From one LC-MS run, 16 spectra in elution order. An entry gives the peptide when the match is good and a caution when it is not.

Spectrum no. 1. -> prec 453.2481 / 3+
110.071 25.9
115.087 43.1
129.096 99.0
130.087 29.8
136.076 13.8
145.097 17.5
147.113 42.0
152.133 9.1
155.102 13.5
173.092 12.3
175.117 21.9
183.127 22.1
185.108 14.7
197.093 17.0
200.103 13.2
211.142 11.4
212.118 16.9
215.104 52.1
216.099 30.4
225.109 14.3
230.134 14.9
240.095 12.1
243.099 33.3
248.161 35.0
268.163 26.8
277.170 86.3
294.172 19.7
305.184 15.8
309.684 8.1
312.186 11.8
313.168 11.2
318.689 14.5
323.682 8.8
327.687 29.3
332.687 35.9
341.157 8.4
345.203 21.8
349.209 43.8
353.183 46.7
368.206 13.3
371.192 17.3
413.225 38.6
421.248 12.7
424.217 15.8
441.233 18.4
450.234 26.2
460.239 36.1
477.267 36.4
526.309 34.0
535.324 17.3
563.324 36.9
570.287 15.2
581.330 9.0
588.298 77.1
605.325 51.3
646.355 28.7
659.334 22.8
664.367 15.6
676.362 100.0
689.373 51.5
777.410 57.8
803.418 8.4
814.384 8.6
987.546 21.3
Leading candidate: (+26)-ESKPLTAQQTTK
ID confidence: fairly confident
Competing matches: -
Mass error: -1.8 ppm | Cleavages seen: 9 of 11 | Source protein: Fibronectin (FN1, P02751)
Fragment matches: {"147.113": "y1", "248.161": "y2", "349.209": "y3", "477.267": "y4", "605.325": "y5", "676.362": "y6", "777.410": "y7", "987.546": "y9", "243.099": "b2", "371.192": "b3", "581.330": "b5", "130.087": "y1-NH3", "460.239": "y4-NH3", "230.134": "y4-H2O²⁺", "588.298": "y5-NH3", "659.334": "y6-NH3", "353.183": "b3-H2O", "450.234": "b4-H2O", "563.324": "b5-H2O", "664.367": "b6-H2O", "332.687": "b6-H2O²⁺", "368.206": "b7-H2O²⁺", "215.104": "a2", "145.097": "internal-TA-CO", "173.092": "internal-TA", "200.103": "internal-AQ", "211.142": "internal-PL"}

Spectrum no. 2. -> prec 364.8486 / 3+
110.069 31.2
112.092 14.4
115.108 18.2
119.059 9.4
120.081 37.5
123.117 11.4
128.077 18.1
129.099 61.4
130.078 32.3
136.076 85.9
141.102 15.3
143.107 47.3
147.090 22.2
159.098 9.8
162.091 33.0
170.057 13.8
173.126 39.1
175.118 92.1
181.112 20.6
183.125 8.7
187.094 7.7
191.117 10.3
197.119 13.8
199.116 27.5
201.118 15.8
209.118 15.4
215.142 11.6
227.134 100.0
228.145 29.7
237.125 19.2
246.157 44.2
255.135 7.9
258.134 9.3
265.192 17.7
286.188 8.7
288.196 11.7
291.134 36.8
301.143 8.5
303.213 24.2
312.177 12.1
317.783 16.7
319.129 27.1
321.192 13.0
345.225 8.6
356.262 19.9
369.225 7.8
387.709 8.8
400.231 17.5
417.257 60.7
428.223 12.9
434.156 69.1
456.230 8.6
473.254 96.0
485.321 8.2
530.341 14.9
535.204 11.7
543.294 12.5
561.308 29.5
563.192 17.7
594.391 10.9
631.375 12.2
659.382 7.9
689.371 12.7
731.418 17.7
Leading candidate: (+26)-YEDEINKR
ID confidence: fairly confident
Competing matches: -
Mass error: -0.7 ppm | Cleavages seen: 6 of 7
Fragment matches: {"175.118": "y1", "303.213": "y2", "417.257": "y3", "530.341": "y4", "659.382": "y5", "387.709": "y6²⁺", "319.129": "b2", "434.156": "b3", "563.192": "b4", "286.188": "y2-NH3", "400.231": "y3-NH3", "321.192": "y5-H2O²⁺", "162.091": "a1", "291.134": "a2", "535.204": "a4", "136.076": "Imm-Y"}

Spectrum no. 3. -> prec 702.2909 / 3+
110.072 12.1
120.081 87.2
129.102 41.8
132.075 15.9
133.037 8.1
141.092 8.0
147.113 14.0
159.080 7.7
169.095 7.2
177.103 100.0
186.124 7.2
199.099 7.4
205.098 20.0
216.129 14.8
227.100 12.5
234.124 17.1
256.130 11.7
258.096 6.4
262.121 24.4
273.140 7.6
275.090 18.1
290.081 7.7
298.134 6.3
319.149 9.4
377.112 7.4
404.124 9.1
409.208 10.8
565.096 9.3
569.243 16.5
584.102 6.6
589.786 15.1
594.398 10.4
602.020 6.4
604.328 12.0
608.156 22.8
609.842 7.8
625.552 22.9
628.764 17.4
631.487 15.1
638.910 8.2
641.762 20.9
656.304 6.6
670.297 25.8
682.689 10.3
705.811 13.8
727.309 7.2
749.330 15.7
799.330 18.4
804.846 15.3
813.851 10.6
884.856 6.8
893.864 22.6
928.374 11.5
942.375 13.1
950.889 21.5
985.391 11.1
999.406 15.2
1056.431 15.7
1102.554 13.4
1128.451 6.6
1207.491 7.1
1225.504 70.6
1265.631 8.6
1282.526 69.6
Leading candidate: GFNC(cam)ESK(cam)PEAEETC(cam)FDK
ID confidence: leaning
Competing matches: -
Fragment matches: {"147.113": "y1", "409.208": "y3", "569.243": "y4", "799.330": "y6", "928.374": "y7", "999.406": "y8", "1128.451": "y9", "1225.504": "y10", "705.811": "y11²⁺", "749.330": "y12²⁺", "813.851": "y13²⁺", "893.864": "y14²⁺", "950.889": "y15²⁺", "205.098": "b2", "129.102": "y1-H2O", "1207.491": "y10-H2O", "804.846": "y13-H2O²⁺", "884.856": "y14-H2O²⁺", "942.375": "y15-NH3²⁺", "177.103": "a2", "234.124": "internal-FN-CO", "262.121": "internal-FN", "290.081": "internal-C(cam)E", "377.112": "internal-C(cam)ES", "404.124": "internal-NC(cam)E", "120.081": "Imm-F"}

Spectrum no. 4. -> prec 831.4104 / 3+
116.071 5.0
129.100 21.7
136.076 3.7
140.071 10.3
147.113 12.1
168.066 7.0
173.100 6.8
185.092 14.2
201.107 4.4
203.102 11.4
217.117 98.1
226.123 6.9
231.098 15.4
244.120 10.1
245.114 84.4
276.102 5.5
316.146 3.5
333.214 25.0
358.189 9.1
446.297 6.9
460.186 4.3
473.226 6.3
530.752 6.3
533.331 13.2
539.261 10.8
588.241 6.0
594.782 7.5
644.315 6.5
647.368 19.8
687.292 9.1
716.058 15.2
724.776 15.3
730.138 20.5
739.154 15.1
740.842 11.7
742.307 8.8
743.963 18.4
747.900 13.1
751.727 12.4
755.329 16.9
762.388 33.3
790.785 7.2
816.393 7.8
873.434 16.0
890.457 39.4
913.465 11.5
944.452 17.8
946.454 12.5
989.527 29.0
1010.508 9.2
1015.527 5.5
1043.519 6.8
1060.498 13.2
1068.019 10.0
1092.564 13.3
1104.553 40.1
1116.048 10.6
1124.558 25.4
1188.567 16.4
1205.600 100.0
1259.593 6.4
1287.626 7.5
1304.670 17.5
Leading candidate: TE(me)IDKPSQM(ox)QVTDVQDNSISVK
ID confidence: fairly confident
Competing matches: -
Mass error: -0.7 ppm | Cleavages seen: 16 of 21 | Source protein: Fibronectin (FN1, P02751)
Fragment matches: {"147.113": "y1", "333.214": "y3", "446.297": "y4", "533.331": "y5", "647.368": "y6", "890.457": "y8", "989.527": "y9", "1104.553": "y10", "1205.600": "y11", "1304.670": "y12", "946.454": "y17²⁺", "1010.508": "y18²⁺", "1068.019": "y19²⁺", "1124.558": "y20²⁺", "245.114": "b2", "473.226": "b4", "913.465": "b8", "1060.498": "b9", "530.752": "b9²⁺", "1188.567": "b10", "594.782": "b10²⁺", "1287.626": "b11", "644.315": "b11²⁺", "873.434": "y8-NH3", "1092.564": "y20-CH4SO²⁺", "1116.048": "y20-NH3²⁺", "217.117": "a2", "185.092": "internal-PS", "276.102": "internal-QM(ox)", "460.186": "internal-PSQM(ox)", "588.241": "internal-PSQM(ox)Q"}

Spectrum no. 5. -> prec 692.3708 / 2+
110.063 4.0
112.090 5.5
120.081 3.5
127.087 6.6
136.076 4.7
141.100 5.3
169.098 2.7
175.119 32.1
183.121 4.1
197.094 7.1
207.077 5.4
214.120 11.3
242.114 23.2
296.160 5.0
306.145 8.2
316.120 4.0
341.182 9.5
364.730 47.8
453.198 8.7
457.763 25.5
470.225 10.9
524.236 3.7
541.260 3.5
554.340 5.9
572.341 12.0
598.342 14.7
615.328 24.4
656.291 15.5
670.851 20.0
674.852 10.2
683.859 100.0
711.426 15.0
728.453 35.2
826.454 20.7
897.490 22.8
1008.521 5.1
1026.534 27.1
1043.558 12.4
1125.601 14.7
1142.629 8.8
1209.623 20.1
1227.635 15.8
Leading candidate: (+26)-QSVEADINGLRR
ID confidence: fairly confident
Competing matches: -
Mass error: +0.3 ppm | Cleavages seen: 7 of 11
Fragment matches: {"175.119": "y1", "728.453": "y6", "364.730": "y6²⁺", "457.763": "y8²⁺", "1043.558": "y9", "1142.629": "y10", "615.328": "y11²⁺", "242.114": "b2", "341.182": "b3", "470.225": "b4", "541.260": "b5", "656.291": "b6", "1209.623": "b11", "598.342": "y5-NH3", "711.426": "y6-NH3", "826.454": "y7-NH3", "897.490": "y8-NH3", "1026.534": "y9-NH3", "1125.601": "y10-NH3", "453.198": "b4-NH3", "524.236": "b5-NH3", "127.087": "a1", "214.120": "a2", "683.859": "precursor-NH3²⁺"}

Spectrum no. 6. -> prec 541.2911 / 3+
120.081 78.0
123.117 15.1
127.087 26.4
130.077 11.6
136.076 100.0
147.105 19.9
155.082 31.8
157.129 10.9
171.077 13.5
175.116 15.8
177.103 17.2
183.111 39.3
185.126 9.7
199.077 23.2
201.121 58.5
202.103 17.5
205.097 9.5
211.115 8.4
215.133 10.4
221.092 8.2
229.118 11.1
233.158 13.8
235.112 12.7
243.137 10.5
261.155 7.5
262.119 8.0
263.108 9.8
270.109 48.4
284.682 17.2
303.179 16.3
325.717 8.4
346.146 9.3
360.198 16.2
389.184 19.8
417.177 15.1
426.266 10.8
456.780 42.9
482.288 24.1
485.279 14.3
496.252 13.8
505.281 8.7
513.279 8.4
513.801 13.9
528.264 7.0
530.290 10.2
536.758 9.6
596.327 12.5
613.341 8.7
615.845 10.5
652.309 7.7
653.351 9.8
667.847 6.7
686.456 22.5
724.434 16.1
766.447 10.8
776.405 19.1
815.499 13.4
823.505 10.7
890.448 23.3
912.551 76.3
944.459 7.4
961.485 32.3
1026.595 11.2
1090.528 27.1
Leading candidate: EVYGFNPEGKALLK(cam)
ID confidence: doubtful
Competing matches: EVYGFNPEGK(cam)ALLK (doubtful)
Fragment matches (top candidate): {"686.456": "y6", "815.499": "y7", "912.551": "y8", "456.780": "y8²⁺", "1026.595": "y9", "513.801": "y9²⁺", "615.845": "y11²⁺", "229.118": "b2", "201.121": "a2", "120.081": "Imm-F", "136.076": "Imm-Y"}

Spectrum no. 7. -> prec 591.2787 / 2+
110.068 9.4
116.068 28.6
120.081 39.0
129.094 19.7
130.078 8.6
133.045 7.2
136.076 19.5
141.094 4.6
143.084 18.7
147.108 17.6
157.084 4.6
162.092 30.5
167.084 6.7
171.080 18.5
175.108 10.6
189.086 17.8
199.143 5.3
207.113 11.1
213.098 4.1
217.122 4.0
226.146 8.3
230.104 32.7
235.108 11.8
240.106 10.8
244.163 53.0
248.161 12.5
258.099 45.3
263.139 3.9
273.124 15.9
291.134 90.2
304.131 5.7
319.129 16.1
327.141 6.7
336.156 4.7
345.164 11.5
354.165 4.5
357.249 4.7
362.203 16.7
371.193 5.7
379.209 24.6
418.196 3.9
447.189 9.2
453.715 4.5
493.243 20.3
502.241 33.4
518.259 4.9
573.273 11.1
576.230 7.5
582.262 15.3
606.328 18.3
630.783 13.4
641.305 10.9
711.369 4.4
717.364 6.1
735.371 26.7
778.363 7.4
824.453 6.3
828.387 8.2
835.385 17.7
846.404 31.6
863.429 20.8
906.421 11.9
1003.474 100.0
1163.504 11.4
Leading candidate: (+26)-EYQELMNTK
ID confidence: fairly confident
Competing matches: -
Mass error: -0.5 ppm | Cleavages seen: 6 of 8 | Source protein: Keratin, type II cytoskeletal 5 (KRT5, P13647)
Fragment matches: {"248.161": "y2", "362.203": "y3", "493.243": "y4", "606.328": "y5", "735.371": "y6", "863.429": "y7", "319.129": "b2", "447.189": "b3", "576.230": "b4", "717.364": "y6-H2O", "846.404": "y7-NH3", "291.134": "a2", "371.193": "internal-QEL", "136.076": "Imm-Y"}

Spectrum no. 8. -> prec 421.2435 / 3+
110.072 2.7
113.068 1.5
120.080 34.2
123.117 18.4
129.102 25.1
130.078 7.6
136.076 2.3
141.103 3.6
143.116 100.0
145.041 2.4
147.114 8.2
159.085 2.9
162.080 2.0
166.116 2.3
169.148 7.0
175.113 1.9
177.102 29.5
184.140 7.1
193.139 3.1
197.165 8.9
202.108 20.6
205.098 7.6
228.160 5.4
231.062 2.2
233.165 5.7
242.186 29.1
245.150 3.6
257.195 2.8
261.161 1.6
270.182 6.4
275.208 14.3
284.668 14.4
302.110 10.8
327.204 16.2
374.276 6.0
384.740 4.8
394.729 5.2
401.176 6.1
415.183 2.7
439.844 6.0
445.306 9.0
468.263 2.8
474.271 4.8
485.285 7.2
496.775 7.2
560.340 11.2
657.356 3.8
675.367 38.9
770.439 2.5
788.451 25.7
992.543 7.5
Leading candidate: (cam)-LVGFIDDAVKK
ID confidence: leaning
Competing matches: -
Fragment matches: {"147.114": "y1", "275.208": "y2", "374.276": "y3", "560.340": "y5", "675.367": "y6", "788.451": "y7", "394.729": "y7²⁺", "468.263": "y8²⁺", "992.543": "y9", "496.775": "y9²⁺", "270.182": "b2", "327.204": "b3", "474.271": "b4", "129.102": "y1-H2O", "257.195": "y2-H2O", "657.356": "y6-H2O", "770.439": "y7-H2O", "143.116": "a1", "242.186": "a2", "177.102": "internal-GF-CO", "205.098": "internal-GF", "231.062": "internal-DD", "233.165": "internal-FI-CO", "261.161": "internal-FI", "415.183": "internal-IDDA", "120.080": "Imm-F"}

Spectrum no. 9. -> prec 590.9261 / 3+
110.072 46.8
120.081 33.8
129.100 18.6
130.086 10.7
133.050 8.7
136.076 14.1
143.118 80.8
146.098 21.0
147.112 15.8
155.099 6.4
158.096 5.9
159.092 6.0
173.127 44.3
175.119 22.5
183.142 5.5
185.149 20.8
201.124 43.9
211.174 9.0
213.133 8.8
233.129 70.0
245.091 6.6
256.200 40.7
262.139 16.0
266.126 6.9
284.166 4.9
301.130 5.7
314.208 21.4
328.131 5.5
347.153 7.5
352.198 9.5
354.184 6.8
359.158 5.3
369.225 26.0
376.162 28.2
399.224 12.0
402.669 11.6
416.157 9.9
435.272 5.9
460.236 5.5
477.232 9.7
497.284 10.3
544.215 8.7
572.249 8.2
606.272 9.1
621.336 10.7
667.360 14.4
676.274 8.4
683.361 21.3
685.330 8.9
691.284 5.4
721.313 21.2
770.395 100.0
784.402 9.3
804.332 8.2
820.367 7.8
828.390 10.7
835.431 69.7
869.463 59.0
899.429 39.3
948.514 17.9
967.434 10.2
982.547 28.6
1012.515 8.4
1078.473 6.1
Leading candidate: (+26)-SFDYHQFVDETNDK
ID confidence: leaning
Competing matches: -
Fragment matches: {"147.112": "y1", "262.139": "y2", "477.232": "y4", "606.272": "y5", "820.367": "y7", "967.434": "y8", "676.274": "b5", "804.332": "b6", "402.669": "b6²⁺", "130.086": "y1-NH3", "359.158": "y3-NH3", "1078.473": "y9-NH3", "233.129": "a2", "416.157": "internal-DYH", "544.215": "internal-DYHQ", "110.072": "Imm-H", "120.081": "Imm-F", "136.076": "Imm-Y"}

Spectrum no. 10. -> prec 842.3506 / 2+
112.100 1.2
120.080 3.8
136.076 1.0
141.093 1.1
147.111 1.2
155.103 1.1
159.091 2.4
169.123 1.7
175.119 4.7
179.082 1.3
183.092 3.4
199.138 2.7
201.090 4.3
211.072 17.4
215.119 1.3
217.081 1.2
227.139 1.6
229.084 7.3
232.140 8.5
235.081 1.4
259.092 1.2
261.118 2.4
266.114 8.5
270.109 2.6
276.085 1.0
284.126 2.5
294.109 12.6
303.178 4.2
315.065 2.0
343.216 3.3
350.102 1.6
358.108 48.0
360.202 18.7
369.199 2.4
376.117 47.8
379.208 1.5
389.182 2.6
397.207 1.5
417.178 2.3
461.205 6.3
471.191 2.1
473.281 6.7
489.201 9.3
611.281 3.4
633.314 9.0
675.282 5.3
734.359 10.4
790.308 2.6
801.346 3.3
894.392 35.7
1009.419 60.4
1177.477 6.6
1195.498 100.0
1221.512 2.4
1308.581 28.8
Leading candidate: (+26)-DSM(ox)IWDC(cam)TC(cam)IGAGR
ID confidence: fairly confident
Competing matches: -
Mass error: +0.9 ppm | Cleavages seen: 12 of 13 | Source protein: Fibronectin (FN1, P02751)
Fragment matches: {"175.119": "y1", "232.140": "y2", "303.178": "y3", "360.202": "y4", "473.281": "y5", "633.314": "y6", "734.359": "y7", "894.392": "y8", "1009.419": "y9", "1195.498": "y10", "1308.581": "y11", "229.084": "b2", "376.117": "b3", "489.201": "b4", "675.282": "b5", "790.308": "b6", "211.072": "b2-H2O", "358.108": "b3-H2O", "471.191": "b4-H2O", "611.281": "b5-CH4SO", "461.205": "a4", "159.091": "Imm-W"}

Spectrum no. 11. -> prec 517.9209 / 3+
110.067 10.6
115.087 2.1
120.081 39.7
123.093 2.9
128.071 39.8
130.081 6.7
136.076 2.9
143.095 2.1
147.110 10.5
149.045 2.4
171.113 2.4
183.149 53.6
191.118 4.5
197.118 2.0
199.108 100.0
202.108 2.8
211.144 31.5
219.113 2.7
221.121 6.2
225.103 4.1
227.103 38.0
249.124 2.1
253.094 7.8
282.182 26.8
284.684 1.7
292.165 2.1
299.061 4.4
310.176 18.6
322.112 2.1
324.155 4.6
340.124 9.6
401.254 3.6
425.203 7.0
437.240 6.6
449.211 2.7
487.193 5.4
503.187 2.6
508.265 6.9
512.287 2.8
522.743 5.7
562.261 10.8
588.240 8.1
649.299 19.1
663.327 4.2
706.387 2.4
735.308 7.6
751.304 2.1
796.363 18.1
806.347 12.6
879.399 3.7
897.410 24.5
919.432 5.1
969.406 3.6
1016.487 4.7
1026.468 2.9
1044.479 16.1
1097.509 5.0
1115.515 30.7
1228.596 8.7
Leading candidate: (+26)-AEPLAFTFSHDYK
ID confidence: fairly confident
Competing matches: -
Mass error: +0.2 ppm | Cleavages seen: 10 of 12 | Source protein: Apolipoprotein B-100 (APOB, P04114)
Fragment matches: {"310.176": "y2", "425.203": "y3", "562.261": "y4", "649.299": "y5", "796.363": "y6", "897.410": "y7", "449.211": "y7²⁺", "1044.479": "y8", "522.743": "y8²⁺", "1115.515": "y9", "1228.596": "y10", "663.327": "y11²⁺", "227.103": "b2", "324.155": "b3", "437.240": "b4", "292.165": "y2-H2O", "879.399": "y7-H2O", "1026.468": "y8-H2O", "1097.509": "y9-H2O", "199.108": "a2", "183.149": "internal-PL-CO", "191.118": "internal-AF-CO", "211.144": "internal-PL", "219.113": "internal-AF", "249.124": "internal-FT", "253.094": "internal-HD", "282.182": "internal-PLA", "340.124": "internal-SHD", "487.193": "internal-FSHD", "503.187": "internal-SHDY", "120.081": "Imm-F", "136.076": "Imm-Y"}

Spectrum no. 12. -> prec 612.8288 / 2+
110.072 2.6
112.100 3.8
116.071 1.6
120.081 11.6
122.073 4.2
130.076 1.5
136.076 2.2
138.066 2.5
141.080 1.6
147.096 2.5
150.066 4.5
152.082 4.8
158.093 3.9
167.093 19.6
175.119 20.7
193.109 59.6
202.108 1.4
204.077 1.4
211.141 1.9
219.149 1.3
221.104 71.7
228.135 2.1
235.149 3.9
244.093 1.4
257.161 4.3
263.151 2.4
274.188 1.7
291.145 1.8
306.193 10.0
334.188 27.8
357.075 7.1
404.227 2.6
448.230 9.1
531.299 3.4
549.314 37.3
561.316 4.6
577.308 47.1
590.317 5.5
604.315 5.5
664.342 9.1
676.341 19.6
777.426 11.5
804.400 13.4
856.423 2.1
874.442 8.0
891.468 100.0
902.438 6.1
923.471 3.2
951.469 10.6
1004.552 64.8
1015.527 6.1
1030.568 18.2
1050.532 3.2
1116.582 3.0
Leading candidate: (cam)-RFSLDFNLR
ID confidence: tentative
Competing matches: -
Fragment matches: {"175.119": "y1", "549.314": "y4", "664.342": "y5", "777.426": "y6", "448.230": "b3", "561.316": "b4", "676.341": "b5", "1050.532": "b8", "158.093": "y1-NH3", "604.315": "precursor-NH3²⁺", "120.081": "Imm-F"}

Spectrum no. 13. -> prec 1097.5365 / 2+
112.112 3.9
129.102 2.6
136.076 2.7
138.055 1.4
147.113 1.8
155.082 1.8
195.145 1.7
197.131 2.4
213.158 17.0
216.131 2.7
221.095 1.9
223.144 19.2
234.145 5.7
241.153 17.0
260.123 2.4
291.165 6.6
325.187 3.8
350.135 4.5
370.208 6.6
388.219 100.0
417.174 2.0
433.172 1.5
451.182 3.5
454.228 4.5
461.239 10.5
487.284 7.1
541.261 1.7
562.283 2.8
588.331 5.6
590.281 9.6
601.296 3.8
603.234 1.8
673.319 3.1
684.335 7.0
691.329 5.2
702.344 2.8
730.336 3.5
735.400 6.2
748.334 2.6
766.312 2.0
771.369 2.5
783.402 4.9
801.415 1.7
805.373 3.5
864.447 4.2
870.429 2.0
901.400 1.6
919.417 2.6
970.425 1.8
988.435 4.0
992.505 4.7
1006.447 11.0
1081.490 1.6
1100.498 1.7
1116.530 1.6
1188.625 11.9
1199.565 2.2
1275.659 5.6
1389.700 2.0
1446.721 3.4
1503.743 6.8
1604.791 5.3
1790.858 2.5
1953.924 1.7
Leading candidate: (+26)-ITYGETGGNSPVQEFTVPGSK
ID confidence: leaning
Competing matches: -
Fragment matches: {"147.113": "y1", "234.145": "y2", "291.165": "y3", "388.219": "y4", "487.284": "y5", "588.331": "y6", "735.400": "y7", "864.447": "y8", "992.505": "y9", "1188.625": "y11", "1275.659": "y12", "1389.700": "y13", "1446.721": "y14", "1503.743": "y15", "1604.791": "y16", "1790.858": "y18", "1953.924": "y19", "241.153": "b2", "461.239": "b4", "590.281": "b5", "691.329": "b6", "805.373": "b8", "919.417": "b9", "1006.447": "b10", "129.102": "y1-H2O", "370.208": "y4-H2O", "223.144": "b2-H2O", "673.319": "b6-H2O", "730.336": "b7-H2O", "901.400": "b9-H2O", "988.435": "b10-H2O", "112.112": "a1", "213.158": "a2", "562.283": "a5", "155.082": "internal-PG", "325.187": "internal-PVQ", "350.135": "internal-YGE", "451.182": "internal-TYGE", "454.228": "internal-PVQE", "601.296": "internal-PVQEF", "702.344": "internal-PVQEFT", "136.076": "Imm-Y"}

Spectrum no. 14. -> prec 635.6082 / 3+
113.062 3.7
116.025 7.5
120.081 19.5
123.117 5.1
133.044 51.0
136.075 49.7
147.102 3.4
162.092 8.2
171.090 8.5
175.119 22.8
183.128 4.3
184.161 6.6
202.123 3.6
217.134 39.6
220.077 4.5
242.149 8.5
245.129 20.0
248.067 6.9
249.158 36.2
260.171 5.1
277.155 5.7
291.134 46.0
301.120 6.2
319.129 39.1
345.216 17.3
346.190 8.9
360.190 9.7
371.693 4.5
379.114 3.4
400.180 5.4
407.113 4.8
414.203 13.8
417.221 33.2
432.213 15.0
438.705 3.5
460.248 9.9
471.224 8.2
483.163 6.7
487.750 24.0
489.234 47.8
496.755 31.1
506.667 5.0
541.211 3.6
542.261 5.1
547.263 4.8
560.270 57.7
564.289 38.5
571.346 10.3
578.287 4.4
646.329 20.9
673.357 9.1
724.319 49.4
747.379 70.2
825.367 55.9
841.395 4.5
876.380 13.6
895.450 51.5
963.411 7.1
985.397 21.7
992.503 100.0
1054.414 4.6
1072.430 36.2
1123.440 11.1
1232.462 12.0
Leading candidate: (+26)-EYLGAIC(cam)SC(cam)TC(cam)FGGQR
ID confidence: fairly confident
Competing matches: -
Mass error: +0.7 ppm | Cleavages seen: 12 of 15 | Source protein: Fibronectin (FN1, P02751)
Fragment matches: {"175.119": "y1", "417.221": "y4", "564.289": "y5", "724.319": "y6", "825.367": "y7", "985.397": "y8", "1072.430": "y9", "1232.462": "y10", "319.129": "b2", "432.213": "b3", "489.234": "b4", "560.270": "b5", "673.357": "b6", "547.263": "y5-NH3", "1054.414": "y9-H2O", "301.120": "b2-H2O", "414.203": "b3-H2O", "471.224": "b4-H2O", "542.261": "b5-H2O", "291.134": "a2", "242.149": "internal-LGA", "249.158": "internal-YL-CO", "277.155": "internal-YL", "120.081": "Imm-F", "133.044": "Imm-C(cam)", "136.075": "Imm-Y"}

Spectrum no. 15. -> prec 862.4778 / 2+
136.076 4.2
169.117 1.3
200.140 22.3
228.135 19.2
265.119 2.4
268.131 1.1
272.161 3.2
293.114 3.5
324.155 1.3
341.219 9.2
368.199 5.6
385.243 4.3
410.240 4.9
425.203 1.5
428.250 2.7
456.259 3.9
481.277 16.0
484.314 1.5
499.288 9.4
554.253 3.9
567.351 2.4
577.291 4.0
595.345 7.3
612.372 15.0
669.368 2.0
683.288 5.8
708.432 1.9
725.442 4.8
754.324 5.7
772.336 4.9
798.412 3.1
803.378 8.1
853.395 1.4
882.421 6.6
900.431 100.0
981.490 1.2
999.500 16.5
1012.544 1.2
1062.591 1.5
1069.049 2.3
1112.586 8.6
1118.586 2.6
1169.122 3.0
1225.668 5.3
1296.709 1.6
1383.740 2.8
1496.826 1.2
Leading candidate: (cam)-GIISALLVPPETEEAK
ID confidence: leaning
Competing matches: -
Fragment matches: {"803.378": "y7", "900.431": "y8", "999.500": "y9", "1112.586": "y10", "1225.668": "y11", "1296.709": "y12", "1383.740": "y13", "1496.826": "y14", "228.135": "b2", "341.219": "b3", "428.250": "b4", "499.288": "b5", "612.372": "b6", "882.421": "y8-H2O", "981.490": "y9-H2O", "410.240": "b4-H2O", "481.277": "b5-H2O", "200.140": "a2", "272.161": "internal-ISA", "324.155": "internal-PPE", "385.243": "internal-IISA", "425.203": "internal-PPET", "683.288": "internal-PPETEE"}

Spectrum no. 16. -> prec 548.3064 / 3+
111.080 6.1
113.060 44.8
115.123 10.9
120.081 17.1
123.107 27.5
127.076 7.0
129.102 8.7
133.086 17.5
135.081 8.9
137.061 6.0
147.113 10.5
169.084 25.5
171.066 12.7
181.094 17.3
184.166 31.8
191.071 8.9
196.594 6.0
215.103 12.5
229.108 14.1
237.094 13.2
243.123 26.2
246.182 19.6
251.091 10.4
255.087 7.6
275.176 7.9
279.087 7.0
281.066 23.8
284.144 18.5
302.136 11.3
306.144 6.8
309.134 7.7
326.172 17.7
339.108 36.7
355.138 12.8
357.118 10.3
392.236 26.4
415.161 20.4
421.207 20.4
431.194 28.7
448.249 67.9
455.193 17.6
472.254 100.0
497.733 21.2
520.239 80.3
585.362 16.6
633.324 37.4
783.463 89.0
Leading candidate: (+26)-TSSFALNLPTLPEVK
ID confidence: fairly confident
Competing matches: -
Mass error: -0.2 ppm | Cleavages seen: 8 of 14 | Source protein: Apolipoprotein B-100 (APOB, P04114)
Fragment matches: {"147.113": "y1", "246.182": "y2", "585.362": "y5", "783.463": "y7", "392.236": "y7²⁺", "215.103": "b2", "302.136": "b3", "520.239": "b5", "633.324": "b6", "129.102": "y1-H2O", "431.194": "b4-H2O", "306.144": "internal-SFA", "326.172": "internal-PEV", "120.081": "Imm-F"}

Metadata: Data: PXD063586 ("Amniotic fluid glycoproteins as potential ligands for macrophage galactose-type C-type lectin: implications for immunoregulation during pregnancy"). The sample material stems from Homo sapiens. Experimental condition: material: amniotic fluid. Proteins were digested with trypsin. Note that the instrument was Orbitrap Exploris 480.